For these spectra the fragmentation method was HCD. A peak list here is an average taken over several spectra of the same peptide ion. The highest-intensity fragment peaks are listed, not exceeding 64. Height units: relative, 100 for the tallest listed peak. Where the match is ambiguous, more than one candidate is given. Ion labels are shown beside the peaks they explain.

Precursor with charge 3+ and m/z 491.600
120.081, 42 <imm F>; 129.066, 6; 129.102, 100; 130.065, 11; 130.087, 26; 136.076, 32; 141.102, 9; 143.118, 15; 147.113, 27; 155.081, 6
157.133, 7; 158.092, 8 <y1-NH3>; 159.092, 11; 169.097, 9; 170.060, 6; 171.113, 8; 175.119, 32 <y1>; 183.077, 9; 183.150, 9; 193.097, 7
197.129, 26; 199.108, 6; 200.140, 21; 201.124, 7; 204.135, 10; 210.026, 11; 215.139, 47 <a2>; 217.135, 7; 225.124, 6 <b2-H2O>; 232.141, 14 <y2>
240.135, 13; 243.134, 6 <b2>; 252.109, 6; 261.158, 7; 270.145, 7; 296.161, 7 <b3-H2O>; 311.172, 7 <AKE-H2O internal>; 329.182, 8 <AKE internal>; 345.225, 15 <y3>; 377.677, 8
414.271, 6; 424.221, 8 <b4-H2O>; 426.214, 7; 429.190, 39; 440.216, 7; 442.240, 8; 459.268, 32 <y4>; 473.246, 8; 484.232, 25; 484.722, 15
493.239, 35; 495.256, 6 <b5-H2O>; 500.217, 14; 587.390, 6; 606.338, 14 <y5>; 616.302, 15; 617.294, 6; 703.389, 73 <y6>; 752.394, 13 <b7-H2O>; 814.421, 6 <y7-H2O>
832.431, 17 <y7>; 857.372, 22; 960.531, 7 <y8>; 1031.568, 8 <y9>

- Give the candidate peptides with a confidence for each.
  ELAQAKEPFNLGR (firm)

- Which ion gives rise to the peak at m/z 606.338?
  For m/z 606.338, the assignment is y5: the last 5 residues (FNLGR), charge 1+.

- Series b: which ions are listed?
  b2.

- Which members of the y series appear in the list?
  y1, y2, y3, y4, y5, y6, y7, y8 and y9.

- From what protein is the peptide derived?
  Bifunctional aspartokinase/homoserine dehydrogenase 1 (thrA, P00561), residues 524 to 536.